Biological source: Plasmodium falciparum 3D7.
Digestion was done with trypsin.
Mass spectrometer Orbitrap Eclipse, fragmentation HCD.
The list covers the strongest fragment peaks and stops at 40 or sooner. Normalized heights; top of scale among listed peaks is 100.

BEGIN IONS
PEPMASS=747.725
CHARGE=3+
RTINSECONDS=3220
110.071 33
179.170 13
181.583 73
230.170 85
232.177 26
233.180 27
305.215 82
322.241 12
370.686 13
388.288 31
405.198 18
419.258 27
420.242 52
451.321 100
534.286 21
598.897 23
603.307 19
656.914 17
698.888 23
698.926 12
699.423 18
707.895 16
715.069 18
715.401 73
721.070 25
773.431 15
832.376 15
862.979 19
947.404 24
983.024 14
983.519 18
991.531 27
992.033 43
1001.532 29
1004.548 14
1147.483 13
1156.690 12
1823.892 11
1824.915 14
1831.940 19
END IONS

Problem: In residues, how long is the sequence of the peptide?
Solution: Number of residues: 11.

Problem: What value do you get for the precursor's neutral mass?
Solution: Multiplying (m/z − 1.00728) by 3 gives a neutral mass of 2240.153 Da.

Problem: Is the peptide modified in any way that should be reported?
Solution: Yes. The peptide carries the following: a TMTpro tag on the N-terminus, phosphorylation on S3, a TMTpro tag on K10 and a TMTpro tag on K11.

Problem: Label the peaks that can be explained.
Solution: 305.215 (whole tag), 420.242 (b1), 451.321 (y1), 534.286 (b2), 598.897 (y5 2+), 603.307 (b3-H3PO4), 715.069 (prec-H3PO4 3+), 832.376 (b5-H3PO4), 947.404 (b6-H3PO4), 1147.483 (b8-H3PO4)

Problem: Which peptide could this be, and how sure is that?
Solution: {"[+304.2071]-DNS[+79.9663]NDDAELK[+304.2071]K[+304.2071]": "99%"}

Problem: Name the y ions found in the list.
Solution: y1 and y5.

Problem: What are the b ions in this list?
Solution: b1 and b2.